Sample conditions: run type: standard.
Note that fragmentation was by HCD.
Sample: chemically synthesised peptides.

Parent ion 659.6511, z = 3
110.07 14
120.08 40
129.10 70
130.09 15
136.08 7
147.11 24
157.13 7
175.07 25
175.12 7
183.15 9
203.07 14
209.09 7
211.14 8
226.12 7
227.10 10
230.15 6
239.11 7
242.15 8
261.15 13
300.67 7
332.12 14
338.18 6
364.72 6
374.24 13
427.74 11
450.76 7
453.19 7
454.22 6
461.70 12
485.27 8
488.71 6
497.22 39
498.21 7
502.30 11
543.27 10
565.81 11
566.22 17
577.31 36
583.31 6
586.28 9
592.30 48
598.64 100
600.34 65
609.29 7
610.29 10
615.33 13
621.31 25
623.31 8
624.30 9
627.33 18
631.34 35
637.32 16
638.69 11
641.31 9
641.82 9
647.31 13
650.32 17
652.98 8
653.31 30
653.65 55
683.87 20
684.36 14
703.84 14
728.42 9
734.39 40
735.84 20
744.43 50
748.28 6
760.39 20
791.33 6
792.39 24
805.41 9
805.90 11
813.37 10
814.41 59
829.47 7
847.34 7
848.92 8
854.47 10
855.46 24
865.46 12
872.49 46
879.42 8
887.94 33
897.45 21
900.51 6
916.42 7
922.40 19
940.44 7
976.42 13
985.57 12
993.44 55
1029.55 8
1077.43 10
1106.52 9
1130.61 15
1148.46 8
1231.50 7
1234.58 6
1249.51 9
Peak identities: 147.11 y1 +K; 261.15 y2 +N; 374.24 y3 +I; 600.34 y5 +PE; 300.67 y5++; 728.42 y6 +K; 364.72 y6++; 829.47 y7 +T; 900.51 y8 +A; 450.76 y8++; 1029.55 y9 +E; 1130.61 y10 +T; 565.81 y10++; 615.33 y11++ +V; 683.87 y12++ +H; 734.39 y13++ +T; 814.41 y14++ +C[Carbamidomethyl]; 543.27 y14+++; 887.94 y15++ +F; 592.30 y15+++; 621.31 y16+++ +S; 203.07 b2 +DS; 748.28 b6; 847.34 b7 +V; 1077.43 b9 +TE; 1148.46 b10 +A; 1249.51 b11 +T; 129.10 y1-H2O; 130.09 y1-NH3; 485.27 y4-H2O; 583.31 y5-NH3; 805.41 y14-H2O++; 805.90 y14-NH3++; 879.42 y15-NH3++; 332.12 b3-H2O; 1231.50 b11-H2O; 175.07 a2; 653.65 prec-H2O+++; 338.18 THV internal; 498.21 C[Carbamidomethyl]THV internal; 110.07 Imm-H; 120.08 Imm-F
Best hit: DSFC[Carbamidomethyl]THVTEATKPEINK
Confidence: 99%
Next best: -
Modifications: carbamidomethylation on C4
Precursor error: +0.3 ppm
Intensity explained: 45%
Bonds covered: 15 of 16
Order taken from the database: P13-E14